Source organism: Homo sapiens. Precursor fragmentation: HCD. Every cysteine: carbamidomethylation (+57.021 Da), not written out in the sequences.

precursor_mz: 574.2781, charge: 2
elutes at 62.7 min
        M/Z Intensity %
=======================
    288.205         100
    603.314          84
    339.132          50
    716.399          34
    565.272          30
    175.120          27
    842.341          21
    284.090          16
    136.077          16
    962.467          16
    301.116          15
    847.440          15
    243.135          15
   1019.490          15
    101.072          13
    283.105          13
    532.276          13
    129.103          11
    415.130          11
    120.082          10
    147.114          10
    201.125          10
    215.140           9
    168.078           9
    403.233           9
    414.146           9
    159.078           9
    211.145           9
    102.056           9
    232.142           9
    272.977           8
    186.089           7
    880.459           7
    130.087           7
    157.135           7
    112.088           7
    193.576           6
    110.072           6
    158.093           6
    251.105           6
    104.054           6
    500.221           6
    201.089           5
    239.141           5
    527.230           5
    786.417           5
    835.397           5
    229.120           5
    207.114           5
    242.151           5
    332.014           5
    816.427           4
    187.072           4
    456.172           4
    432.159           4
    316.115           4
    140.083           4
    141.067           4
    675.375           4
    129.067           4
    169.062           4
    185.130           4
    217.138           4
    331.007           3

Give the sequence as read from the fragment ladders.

The precursor ion at m/z 574.2781 carries charge 2+, so its neutral mass is 1146.542 Da.

y series | from C-terminus | start H2O + H+ (19.018):
y1 175.120: +156.102 = R
y2 288.205: +113.085 = L/I
y3 403.233: +115.028 = D
y4 532.276: +129.043 = E
y5 603.314: +71.038 = A
y6 716.399: +113.085 = L/I
y7 847.440: +131.041 = M
y8 962.467: +115.027 = D
y9 1019.490: +57.023 = G
Whole peptide (MH+) minus the last y ion: 128.06 = Q

b ions: N-terminus first, starting mass one proton (1.007):
b2 186.089: +185.082 = perhaps A + N, or G + Q (order unknown)
b3 301.116: +115.027 = D
b4 432.159: +131.043 = M

The matched peptide reads QGDMIAEDIR and has a calculated mass of 1146.534 Da. The steps do not tell L from I, so the letters chosen there are not shown by the ladders.

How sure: 99%
Explained peaks:
y1 175.120
y2 288.205
y3 403.233
y4 532.276
y5 603.314
y6 716.399
y7 847.440
y8 962.467
y9 1019.490
b2 186.089
b3 301.116
b4 432.159
b2-H2O 168.078
b2-NH3 169.062
b3-H2O 283.105
b3-NH3 284.090
b4-H2O 414.146
b4-NH3 415.130
b5-H2O 527.230
b8-H2O 842.341
a1 101.072
a2 158.093
precursor-H2O(2+) 565.272
IA-CO internal 157.135
IA internal 185.130
AE internal 201.089
DI-CO internal 201.125
DI internal 229.120
AED internal 316.115
imm(E) 102.056
imm(M) 104.054
imm(R-NH3) 112.088